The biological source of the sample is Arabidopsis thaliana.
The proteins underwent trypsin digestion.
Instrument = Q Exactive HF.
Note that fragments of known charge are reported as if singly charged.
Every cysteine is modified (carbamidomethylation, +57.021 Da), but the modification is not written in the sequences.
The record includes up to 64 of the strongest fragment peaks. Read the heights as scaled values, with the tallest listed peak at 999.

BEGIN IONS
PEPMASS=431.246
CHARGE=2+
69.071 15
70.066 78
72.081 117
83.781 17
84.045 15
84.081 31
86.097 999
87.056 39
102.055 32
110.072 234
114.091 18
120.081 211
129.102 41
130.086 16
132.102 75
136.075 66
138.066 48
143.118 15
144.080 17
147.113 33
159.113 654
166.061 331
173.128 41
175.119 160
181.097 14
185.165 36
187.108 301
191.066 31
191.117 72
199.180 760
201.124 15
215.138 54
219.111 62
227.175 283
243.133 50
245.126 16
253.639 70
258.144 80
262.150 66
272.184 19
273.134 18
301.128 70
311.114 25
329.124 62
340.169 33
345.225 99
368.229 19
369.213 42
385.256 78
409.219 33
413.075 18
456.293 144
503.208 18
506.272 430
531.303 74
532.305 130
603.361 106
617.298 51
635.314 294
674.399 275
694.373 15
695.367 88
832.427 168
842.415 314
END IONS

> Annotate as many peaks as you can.
y1 = 175.119, y2 = 262.150, y3 = 409.219, y4 = 506.272, y4++ = 253.639, y5 = 635.314, b2 = 227.175, y2-NH3 = 245.126, y5-H2O = 617.298, a2 = 199.180, int(IE-CO) = 215.138, int(IE) = 243.133, imm(P) = 70.066, imm(E-H2O) = 84.045, imm(L/I) = 86.097, imm(E) = 102.055, imm(F) = 120.081

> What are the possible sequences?
1. LIEPFSR | firm

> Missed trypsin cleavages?
Count: 0.